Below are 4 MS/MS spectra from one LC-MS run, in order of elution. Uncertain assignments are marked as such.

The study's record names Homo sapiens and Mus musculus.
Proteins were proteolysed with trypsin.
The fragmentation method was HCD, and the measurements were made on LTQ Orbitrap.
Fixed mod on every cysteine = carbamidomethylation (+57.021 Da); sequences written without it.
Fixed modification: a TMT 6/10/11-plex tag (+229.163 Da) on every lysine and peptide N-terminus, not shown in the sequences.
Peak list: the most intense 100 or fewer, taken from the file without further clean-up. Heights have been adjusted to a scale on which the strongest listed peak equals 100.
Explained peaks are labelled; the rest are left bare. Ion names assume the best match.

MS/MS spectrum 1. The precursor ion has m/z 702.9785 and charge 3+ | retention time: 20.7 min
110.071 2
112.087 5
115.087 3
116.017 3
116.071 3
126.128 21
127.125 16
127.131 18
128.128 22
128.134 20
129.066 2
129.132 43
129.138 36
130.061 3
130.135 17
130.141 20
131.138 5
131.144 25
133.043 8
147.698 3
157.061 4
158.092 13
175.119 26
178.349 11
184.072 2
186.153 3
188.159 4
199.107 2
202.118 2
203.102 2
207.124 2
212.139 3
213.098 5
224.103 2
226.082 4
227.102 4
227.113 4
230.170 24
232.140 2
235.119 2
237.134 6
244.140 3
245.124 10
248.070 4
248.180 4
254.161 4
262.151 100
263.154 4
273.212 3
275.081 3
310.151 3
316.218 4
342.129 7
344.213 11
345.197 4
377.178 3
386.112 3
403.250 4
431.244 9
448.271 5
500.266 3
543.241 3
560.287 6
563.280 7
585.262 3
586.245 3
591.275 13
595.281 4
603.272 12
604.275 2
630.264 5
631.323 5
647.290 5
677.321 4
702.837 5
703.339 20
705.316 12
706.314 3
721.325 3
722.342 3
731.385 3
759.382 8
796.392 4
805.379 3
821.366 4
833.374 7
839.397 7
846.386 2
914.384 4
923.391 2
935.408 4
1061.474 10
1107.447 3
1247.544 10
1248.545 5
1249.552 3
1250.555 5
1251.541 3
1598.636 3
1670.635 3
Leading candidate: no peptide assigned

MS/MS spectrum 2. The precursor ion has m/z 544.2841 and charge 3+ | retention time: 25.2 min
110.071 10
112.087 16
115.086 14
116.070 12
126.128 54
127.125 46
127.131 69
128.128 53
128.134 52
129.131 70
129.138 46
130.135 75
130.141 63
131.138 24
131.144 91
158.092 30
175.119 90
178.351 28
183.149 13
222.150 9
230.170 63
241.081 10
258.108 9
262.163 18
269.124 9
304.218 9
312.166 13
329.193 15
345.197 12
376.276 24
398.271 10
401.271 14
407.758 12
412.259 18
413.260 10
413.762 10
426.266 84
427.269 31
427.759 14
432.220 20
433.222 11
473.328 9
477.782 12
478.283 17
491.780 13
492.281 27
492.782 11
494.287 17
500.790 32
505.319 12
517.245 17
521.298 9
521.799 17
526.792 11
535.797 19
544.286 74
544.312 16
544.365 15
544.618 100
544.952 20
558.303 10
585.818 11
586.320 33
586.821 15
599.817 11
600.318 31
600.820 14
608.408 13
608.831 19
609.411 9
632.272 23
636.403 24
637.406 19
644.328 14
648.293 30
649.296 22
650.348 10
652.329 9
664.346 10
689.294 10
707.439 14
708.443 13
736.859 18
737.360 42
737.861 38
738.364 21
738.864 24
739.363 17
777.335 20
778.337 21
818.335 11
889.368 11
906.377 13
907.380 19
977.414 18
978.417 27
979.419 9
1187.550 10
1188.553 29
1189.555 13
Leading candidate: not identified
Some peaks fit a peptide that may have been co-isolated: GRPLAEESEQER (3+, m/z 543.95): y1 at 175.119; y3 at 432.220; y5 at 648.293; y6 at 777.335; y7 at 906.377; y8 at 977.414; y10 at 1187.550

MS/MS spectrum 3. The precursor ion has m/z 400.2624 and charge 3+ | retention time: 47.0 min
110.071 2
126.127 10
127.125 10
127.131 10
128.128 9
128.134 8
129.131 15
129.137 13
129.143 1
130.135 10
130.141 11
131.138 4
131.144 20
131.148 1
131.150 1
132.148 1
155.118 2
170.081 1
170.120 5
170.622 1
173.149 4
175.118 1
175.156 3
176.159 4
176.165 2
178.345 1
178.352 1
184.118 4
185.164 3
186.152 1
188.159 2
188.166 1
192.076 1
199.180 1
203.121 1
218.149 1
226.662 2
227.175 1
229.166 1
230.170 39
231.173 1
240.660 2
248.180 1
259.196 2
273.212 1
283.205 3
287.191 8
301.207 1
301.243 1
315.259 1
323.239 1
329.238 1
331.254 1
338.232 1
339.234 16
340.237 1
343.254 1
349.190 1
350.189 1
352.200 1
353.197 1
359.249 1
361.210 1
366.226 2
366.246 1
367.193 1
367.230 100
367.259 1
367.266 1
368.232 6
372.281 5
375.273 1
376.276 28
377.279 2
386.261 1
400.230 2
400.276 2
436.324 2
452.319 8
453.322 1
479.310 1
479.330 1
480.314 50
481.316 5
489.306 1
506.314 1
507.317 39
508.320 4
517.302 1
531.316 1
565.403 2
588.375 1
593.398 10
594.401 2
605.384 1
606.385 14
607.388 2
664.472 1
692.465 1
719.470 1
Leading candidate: no confident match

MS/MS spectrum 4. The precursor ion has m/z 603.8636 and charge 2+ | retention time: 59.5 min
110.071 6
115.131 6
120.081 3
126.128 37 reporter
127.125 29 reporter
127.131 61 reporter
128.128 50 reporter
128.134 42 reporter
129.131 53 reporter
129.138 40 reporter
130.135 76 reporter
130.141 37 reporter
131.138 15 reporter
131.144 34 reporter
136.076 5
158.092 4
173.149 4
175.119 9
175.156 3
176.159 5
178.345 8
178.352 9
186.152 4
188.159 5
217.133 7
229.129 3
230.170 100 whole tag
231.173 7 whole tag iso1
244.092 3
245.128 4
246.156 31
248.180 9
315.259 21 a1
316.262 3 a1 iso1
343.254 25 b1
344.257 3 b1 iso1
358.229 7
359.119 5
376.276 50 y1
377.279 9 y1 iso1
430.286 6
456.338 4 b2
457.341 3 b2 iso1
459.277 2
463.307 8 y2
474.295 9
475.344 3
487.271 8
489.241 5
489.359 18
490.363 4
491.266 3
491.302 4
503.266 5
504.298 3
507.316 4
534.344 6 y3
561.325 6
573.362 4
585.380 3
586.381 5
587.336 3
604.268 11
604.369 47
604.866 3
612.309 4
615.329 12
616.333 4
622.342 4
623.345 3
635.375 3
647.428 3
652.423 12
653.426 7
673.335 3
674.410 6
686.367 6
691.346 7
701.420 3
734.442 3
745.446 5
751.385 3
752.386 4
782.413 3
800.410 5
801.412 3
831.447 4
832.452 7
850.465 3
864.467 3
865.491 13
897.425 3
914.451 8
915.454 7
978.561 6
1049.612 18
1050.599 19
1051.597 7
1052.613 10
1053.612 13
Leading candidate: LLGCASK (confidence 0.60)